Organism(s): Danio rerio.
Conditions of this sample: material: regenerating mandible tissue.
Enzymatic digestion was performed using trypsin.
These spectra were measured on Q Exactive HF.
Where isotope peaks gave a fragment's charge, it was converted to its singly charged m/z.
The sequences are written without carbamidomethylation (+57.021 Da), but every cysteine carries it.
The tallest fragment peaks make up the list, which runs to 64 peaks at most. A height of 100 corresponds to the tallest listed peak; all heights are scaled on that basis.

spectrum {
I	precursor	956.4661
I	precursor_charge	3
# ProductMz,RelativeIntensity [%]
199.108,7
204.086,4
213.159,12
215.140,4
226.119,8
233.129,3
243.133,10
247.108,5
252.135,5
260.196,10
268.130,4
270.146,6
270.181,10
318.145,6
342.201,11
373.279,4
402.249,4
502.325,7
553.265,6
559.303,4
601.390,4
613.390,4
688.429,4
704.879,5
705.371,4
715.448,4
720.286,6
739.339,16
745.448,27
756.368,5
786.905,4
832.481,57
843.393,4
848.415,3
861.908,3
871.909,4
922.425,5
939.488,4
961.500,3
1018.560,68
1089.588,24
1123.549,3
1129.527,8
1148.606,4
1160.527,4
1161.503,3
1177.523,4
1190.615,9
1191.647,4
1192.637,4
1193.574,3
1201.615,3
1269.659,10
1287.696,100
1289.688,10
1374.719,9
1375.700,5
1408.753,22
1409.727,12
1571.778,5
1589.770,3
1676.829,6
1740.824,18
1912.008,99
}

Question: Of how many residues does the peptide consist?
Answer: Number of residues: 28.

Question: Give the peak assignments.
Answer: 199.108 is PT internal, 213.159 is VL internal, 215.140 is LE-CO internal, 243.133 is LE internal, 252.135 is PTA-H2O internal, 260.196 is y2+, 270.146 is PTA internal, 270.181 is b3+, 342.201 is VLE internal, 373.279 is y3+, 502.325 is y4+, 553.265 is b6-NH3+, 601.390 is y5+, 688.429 is y6+, 739.339 is b7-NH3+, 745.448 is y7+, 756.368 is b7+, 786.905 is y16-NH3++, 832.481 is y8+, 843.393 is b8+, 1018.560 is y9+, 1089.588 is y10+, 1177.523 is b11+, 1269.659 is y12-H2O+, 1287.696 is y12+, 1374.719 is y13+, 1571.778 is y16-H2O+

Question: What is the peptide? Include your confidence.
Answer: GVLEGNWSGNYTGGTSPTAWSGSVEILK
Confidence: 0.90